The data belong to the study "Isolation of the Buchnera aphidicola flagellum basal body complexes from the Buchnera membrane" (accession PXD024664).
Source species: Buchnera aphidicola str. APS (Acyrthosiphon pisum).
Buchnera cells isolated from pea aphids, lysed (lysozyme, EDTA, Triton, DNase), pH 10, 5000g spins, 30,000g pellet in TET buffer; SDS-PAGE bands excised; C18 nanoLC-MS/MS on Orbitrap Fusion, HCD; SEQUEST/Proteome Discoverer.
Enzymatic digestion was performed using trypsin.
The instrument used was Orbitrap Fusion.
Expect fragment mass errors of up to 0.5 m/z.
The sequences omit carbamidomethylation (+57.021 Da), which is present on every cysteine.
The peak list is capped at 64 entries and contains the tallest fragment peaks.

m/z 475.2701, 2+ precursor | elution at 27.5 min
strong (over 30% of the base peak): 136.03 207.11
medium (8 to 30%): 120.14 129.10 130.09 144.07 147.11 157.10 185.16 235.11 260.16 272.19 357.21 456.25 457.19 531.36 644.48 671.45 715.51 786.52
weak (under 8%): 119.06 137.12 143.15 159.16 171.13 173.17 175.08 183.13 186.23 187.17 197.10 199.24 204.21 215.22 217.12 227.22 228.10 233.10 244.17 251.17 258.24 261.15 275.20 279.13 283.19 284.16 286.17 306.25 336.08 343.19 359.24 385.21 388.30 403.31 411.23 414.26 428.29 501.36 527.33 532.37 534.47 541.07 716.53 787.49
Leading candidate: YAAIGDVIK
Confidence: very strong
Modified residues: none
Formula: C44H72N10O13
Source protein: Large ribosomal subunit protein uL14 (rplN, P57581)
Measured neutral mass: 948.526 Da
Ions assigned: 147.11 [y1]; 260.16 [y2]; 359.24 [y3]; 531.36 [y5]; 644.48 [y6]; 715.51 [y7]; 786.52 [y8]; 235.11 [b2]; 306.25 [b3]; 129.10 [y1-H2O]; 456.25 [y4-H2O]; 217.12 [b2-H2O]; 207.11 [a2]; 532.37 [y5 M+1]; 716.53 [y7 M+1]; 787.49 [y8 M+1]